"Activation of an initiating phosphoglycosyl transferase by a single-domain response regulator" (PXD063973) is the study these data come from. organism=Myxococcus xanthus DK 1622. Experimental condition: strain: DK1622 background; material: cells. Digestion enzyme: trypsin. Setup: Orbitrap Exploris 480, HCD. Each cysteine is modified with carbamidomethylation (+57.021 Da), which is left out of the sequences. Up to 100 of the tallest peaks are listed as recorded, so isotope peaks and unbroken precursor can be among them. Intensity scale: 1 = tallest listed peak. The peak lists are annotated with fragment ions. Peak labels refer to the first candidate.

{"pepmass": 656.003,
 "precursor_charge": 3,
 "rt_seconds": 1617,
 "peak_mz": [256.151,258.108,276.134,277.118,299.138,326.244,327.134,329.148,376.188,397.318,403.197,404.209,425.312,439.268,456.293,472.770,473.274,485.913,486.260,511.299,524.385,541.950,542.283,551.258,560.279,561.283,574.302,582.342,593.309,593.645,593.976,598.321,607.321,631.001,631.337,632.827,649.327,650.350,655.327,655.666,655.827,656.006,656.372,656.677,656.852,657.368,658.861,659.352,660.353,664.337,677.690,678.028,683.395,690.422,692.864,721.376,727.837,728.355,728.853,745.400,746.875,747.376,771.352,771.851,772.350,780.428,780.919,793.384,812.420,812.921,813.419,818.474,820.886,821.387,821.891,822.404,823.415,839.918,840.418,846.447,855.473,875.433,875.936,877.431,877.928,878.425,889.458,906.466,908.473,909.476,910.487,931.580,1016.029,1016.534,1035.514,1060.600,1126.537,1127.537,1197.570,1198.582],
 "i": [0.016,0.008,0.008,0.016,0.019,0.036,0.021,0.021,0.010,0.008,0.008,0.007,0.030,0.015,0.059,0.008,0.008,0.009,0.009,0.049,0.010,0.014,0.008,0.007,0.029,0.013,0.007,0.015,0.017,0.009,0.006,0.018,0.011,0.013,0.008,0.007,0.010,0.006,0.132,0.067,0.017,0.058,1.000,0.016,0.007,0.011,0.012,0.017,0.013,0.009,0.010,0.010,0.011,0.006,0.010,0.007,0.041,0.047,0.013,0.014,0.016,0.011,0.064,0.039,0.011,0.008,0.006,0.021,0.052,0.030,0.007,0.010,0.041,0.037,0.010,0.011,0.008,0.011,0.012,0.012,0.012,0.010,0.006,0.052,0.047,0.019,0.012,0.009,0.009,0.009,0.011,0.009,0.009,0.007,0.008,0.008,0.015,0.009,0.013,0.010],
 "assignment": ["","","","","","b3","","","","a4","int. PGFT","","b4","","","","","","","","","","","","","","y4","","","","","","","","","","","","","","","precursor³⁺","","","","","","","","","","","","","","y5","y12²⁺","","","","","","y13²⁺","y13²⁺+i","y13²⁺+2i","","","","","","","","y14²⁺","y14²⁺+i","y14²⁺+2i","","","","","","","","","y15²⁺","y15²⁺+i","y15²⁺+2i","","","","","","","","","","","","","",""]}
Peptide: VLLVSPGFTESDFRENR [confident]
Modifications: none | Molecular formula: C87H136N24O28 | Intensity explained: 18% | Backbone bonds with an ion: 6 of 16 | From protein: Oxidoreductase, short-chain dehydrogenase/reductase family (MXAN_1977, Q1DAW1) | Position in protein: 187-203 | Taxon: Myxococcus xanthus | Observed mass: 1964.987 Da | Order taken from the database: V1-L2, P6-D12, R14-R17
Another precursor seems to contribute: HGVQELEIELQSQLSKK (3+), giving 551.258 b5, 664.337 b6, 793.384 b7, 818.474 y7, 906.466 b8, 1035.514 b9, 1060.600 y9